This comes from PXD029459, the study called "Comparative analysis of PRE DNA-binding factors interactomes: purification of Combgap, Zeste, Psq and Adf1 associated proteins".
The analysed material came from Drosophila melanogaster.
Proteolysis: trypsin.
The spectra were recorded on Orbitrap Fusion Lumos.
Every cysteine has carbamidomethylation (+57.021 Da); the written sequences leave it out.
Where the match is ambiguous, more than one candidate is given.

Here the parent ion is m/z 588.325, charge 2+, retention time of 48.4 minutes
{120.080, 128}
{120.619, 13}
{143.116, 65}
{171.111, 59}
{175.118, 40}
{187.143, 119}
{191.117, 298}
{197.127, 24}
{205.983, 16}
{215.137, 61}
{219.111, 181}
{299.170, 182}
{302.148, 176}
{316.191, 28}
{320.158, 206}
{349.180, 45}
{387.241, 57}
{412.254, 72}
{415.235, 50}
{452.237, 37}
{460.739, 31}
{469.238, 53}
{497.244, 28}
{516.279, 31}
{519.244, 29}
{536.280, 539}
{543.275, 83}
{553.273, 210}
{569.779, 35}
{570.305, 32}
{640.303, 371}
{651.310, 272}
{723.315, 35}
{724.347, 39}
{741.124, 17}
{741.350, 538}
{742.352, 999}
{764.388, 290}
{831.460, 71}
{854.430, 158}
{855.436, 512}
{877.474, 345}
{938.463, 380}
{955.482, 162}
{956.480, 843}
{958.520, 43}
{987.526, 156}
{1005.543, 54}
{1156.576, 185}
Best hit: GLQLIDPTYR, 99%
Mods: none; Formula: C53H86N14O16; Calculated mass: 1174.6346 Da; Explained intensity: 25%; Bonds covered: 6 of 9; Taxon: Drosophila melanogaster
Annotation: a2 143.12; b2 171.11; y1 175.12; b3 299.17; b4 412.25; y4 536.28; y5 651.31; y6 764.39; y7 877.47; y8-18 987.53; y8 1005.54